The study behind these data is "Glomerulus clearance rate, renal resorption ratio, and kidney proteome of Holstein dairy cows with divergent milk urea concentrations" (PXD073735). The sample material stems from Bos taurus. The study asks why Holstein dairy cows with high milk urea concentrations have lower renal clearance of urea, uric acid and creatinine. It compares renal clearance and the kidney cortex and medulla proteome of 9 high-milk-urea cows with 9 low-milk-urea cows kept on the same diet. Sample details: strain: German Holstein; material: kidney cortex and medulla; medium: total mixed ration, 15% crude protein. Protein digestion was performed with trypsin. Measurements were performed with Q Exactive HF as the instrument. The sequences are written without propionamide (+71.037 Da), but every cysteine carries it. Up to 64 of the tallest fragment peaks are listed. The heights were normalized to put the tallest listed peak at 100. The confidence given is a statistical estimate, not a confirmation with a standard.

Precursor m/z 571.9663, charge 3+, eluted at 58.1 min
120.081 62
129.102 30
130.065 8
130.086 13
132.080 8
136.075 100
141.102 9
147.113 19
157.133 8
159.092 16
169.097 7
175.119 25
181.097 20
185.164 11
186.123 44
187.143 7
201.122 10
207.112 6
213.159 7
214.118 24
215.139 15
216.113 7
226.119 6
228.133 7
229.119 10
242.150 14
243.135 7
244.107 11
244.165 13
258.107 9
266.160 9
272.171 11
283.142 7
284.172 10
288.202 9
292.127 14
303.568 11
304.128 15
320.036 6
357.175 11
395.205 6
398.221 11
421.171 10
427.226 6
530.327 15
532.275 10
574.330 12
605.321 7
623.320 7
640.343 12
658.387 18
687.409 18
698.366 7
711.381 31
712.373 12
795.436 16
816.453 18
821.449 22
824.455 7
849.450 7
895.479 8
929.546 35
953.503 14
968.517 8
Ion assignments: 147.113 y1 +K; 284.172 y2 +H; 207.112 y3++ +E; 640.343 y5 +QV; 711.381 y6 +A; 824.455 y7 +L; 953.503 y8 +E; 292.127 b2 +YQ; 421.171 b3 +E; 129.102 y1-H2O; 130.086 y1-NH3; 266.160 y2-H2O; 395.205 y3-H2O; 623.320 y5-NH3; 532.275 y9-H2O++; 357.175 int. QEV; 136.075 immonium Y
Call: YQEVIQELAQVEHK (0.99)
Mods: none
Precursor error: +2.2 ppm
Explained intensity: 32%
Source protein: Zinc finger FYVE domain-containing protein 26 (ZFYVE26, E1BLZ4)
Protein positions: 847-860
Protein's organism: Bos taurus
Measured neutral mass: 1712.877 Da
Residues the ladder does not order: Y1-Q2, V4-Q6, Q10-V11
Likely also present: SSFYQLELR (2+), giving 175.119 y1; 288.202 y2; 530.327 y4; 658.387 y5; 821.449 y6; 968.517 y7